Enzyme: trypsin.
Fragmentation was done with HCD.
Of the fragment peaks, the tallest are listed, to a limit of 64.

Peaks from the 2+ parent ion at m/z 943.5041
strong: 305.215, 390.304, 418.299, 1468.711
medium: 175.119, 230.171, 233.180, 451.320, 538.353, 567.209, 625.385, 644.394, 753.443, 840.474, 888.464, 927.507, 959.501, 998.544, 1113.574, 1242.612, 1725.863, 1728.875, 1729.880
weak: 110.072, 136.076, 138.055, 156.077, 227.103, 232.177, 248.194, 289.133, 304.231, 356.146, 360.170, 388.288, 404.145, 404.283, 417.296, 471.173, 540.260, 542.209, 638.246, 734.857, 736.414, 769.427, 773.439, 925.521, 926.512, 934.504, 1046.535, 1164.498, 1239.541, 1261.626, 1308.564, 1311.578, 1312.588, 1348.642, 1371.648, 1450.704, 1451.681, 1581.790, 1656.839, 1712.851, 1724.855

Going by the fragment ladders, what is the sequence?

Neutral precursor mass: 1884.994 Da, from m/z 943.5041 at charge 2+.

Reading from the C-terminal end, the y series starts at water plus a proton (19.018):
y1 451.320: +432.302 = K(+304.21)
y2 538.353: +87.033 = S
y3 625.385: +87.032 = S
y4 753.443: +128.058 = Q
y5 840.474: +87.031 = S
y6 927.507: +87.033 = S
y7 998.544: +71.037 = A
y8 1113.574: +115.030 = D
y9 1242.612: +129.038 = E
y10 1371.648: +129.036 = E
y11 1468.711: +97.063 = P
The last y ion falls 417.29 short of MH+, which corresponds to L/I with the terminal +304.21

b series (read from the N-terminus; start 1.007, a proton):
b1 418.299: +417.292 = L/I with the terminal +304.21
b3 644.394: +226.095 = a gap consistent with E + P
b4 773.439: +129.045 = E
b5 888.464: +115.025 = D
b6 959.501: +71.037 = A
b7 1046.535: +87.034 = S
b9 1261.626: +215.091 = a gap consistent with N + T, or Q + S
MH+ less water exceeds the last b ion by 606.36, corresponding to a stretch of undetermined residues

Record: peptide (tmtpro)-LPEEDASSQSSK(tmtpro), matched; mass 1884.993 Da, calculated. The ladders do not distinguish L from I.

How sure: 99%
Explained peaks:
* 227.103 = int(PE)
* 305.215 = whole tag
* 356.146 = int(PEE)
* 390.304 = a1
* 418.299 = b1
* 451.320 = y1
* 471.173 = int(PEED)
* 538.353 = y2
* 542.209 = int(PEEDA)
* 625.385 = y3
* 644.394 = b3
* 734.857 = y11++
* 736.414 = y4-NH3
* 753.443 = y4
* 773.439 = b4
* 840.474 = y5
* 888.464 = b5
* 927.507 = y6
* 934.504 = prec-H2O++
* 959.501 = b6
* 998.544 = y7
* 1046.535 = b7
* 1113.574 = y8
* 1242.612 = y9
* 1261.626 = b9
* 1371.648 = y10
* 1450.704 = y11-H2O
* 1451.681 = y11-NH3
* 1468.711 = y11